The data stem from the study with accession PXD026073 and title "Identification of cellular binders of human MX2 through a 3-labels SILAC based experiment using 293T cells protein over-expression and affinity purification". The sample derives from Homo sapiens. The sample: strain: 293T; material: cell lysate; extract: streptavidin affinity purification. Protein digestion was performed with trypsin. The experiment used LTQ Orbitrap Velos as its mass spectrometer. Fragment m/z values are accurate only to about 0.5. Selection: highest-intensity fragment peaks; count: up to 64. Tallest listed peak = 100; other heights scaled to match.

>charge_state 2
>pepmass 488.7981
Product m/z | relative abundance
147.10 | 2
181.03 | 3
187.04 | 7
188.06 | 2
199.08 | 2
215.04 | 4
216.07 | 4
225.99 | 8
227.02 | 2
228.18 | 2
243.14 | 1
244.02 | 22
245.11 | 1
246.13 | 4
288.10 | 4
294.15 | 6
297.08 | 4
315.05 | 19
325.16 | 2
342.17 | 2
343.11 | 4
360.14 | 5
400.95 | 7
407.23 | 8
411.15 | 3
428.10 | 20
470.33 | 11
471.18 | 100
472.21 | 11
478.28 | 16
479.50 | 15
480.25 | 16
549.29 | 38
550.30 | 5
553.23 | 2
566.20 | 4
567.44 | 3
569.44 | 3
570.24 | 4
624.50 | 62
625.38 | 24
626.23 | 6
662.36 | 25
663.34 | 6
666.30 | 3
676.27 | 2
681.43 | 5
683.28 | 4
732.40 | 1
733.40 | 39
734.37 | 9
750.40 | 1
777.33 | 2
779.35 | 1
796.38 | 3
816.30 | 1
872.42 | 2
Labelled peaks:
a5	471.18
y7	733.40
y5	549.29
y6	662.36
b2	244.02
b4	428.10
b3	315.05
y4	478.28
y7 iso1	734.37
b2-18	225.99
y3	407.23
y2	294.15
y6 iso1	663.34
y5 iso1	550.30
b7	683.28
a2	216.07
b3-18	297.08
b6	570.24
y1	181.03
b4-17	411.15
b7-17	666.30
b8	796.38
b6-17	553.23
b8-17	779.35
Candidates: {"NEALAALLR[+6.0201]": "99%"}
PTMs: a heavy SILAC label on R9
Monoisotopic mass: 975.5809 Da
Error: +0.8 ppm
Intensity explained: 61%
Bond coverage: 7 of 8
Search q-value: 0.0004
Protein match: Plastin-3 (PLS3, P13797)
Organism: Homo sapiens